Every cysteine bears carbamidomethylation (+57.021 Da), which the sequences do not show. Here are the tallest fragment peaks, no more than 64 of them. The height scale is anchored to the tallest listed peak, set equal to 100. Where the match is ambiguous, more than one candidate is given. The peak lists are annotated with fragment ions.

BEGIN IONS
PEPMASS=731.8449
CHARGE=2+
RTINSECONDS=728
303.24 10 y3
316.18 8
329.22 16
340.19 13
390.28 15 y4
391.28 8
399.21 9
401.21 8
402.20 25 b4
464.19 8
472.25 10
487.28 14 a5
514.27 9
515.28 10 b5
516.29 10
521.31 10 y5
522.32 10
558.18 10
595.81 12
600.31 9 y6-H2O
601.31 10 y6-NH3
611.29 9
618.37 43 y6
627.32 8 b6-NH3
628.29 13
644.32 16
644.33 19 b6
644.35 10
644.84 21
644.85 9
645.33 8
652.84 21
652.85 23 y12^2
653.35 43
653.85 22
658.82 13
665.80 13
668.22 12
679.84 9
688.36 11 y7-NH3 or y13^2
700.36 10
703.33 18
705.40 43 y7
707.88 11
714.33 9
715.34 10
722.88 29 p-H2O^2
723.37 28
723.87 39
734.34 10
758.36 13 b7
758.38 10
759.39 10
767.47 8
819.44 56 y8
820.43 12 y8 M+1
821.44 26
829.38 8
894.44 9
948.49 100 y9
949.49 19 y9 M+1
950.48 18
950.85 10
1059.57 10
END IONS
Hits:
1. SAQDLENSPMSVGK (prob. 0.99)
Formula: C59H99N17O24S; Explained intensity: 45%; Bonds covered: 9 of 13; Residues whose order the peaks leave open: S1-A2, Q3-D4, V12-K14

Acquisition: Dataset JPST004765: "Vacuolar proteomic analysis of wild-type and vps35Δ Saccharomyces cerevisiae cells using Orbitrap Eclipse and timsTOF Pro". The biological material was derived from Saccharomyces cerevisiae. The digest was prepared with trypsin. Expect fragment mass errors of up to 0.5 m/z.